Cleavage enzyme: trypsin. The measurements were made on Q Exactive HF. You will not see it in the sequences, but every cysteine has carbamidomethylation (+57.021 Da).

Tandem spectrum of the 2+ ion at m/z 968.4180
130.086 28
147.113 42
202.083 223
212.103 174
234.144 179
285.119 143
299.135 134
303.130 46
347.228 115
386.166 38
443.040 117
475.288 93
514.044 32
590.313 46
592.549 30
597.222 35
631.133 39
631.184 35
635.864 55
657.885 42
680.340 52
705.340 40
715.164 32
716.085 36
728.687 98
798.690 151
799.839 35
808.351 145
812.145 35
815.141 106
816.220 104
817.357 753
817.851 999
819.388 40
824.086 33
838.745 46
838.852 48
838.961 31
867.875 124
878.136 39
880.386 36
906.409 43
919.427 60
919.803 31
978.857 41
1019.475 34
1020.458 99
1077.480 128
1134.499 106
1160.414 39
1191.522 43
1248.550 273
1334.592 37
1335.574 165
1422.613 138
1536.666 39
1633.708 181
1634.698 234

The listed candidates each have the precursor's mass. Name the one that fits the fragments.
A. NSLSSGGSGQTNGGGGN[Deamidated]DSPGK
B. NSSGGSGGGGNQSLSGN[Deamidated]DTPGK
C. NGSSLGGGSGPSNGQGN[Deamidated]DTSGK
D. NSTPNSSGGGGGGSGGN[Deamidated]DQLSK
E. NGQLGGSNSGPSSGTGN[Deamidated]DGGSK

D - NSTPNSSGGGGGGSGGN[Deamidated]DQLSK. Matched b and y ions per candidate: 3 for A, 3 for B, 1 for C, 21 for D and 2 for E.

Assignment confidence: 0.99
What each peak is: 147.11 -> y1, 234.14 -> y2, 347.23 -> y3, 475.29 -> y4, 590.31 -> y5, 705.34 -> y6, 819.39 -> y8, 906.41 -> y9, 1020.46 -> y11, 1077.48 -> y12, 1134.50 -> y13, 1191.52 -> y14, 1248.55 -> y15, 1335.57 -> y16, 1422.61 -> y17, 1536.67 -> y18, 1633.71 -> y19, 817.36 -> y19++, 867.88 -> y20++, 202.08 -> b2, 303.13 -> b3, 130.09 -> y1-NH3, 808.35 -> y19-H2O++, 285.12 -> b3-H2O, 212.10 -> int. PN, 299.14 -> int. PNS, 386.17 -> int. PNSS, 817.85 -> y19++ isotope, 1634.70 -> y19 isotope